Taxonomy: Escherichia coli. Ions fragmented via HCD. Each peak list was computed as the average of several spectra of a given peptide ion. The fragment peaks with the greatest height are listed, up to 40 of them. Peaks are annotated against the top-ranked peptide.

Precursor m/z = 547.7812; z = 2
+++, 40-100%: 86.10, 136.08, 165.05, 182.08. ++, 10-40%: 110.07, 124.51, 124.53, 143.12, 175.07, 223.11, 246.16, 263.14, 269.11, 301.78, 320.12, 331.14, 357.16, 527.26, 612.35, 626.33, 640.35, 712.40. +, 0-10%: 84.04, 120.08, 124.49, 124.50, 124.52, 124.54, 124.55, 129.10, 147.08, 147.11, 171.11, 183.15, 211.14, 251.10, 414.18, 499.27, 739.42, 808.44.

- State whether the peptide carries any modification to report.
  Yes. What should be reported: carbamidomethylation on C4.

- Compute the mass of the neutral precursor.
  Take the m/z, subtract 1.00728, multiply what remains by 2, and you get 1093.548 Da.

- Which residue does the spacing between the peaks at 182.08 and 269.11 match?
  Here the gap is 87.03, a match for serine (S) with its residue mass of 87.03.

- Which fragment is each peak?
  86.10 = imm. L/I, 136.08 = imm. Y, 143.12 = internal GL-CO, 147.08 = internal SS-CO, 171.11 = internal GL, 175.07 = internal SS, 182.08 = y1, 183.15 = a2, 211.14 = b2, 251.10 = y2-H2O, 269.11 = y2, 331.14 = internal C(+57.02)GL, 357.16 = internal PVC(+57.02), 414.18 = internal PVC(+57.02)G, 499.27 = a5, 527.26 = b5, 612.35 = a6, 626.33 = internal PVC(+57.02)GLV, 640.35 = b6, 739.42 = b7, 808.44 = b8-H2O

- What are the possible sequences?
  #1 IPVC(+57.02)GLVSSY, probability 99%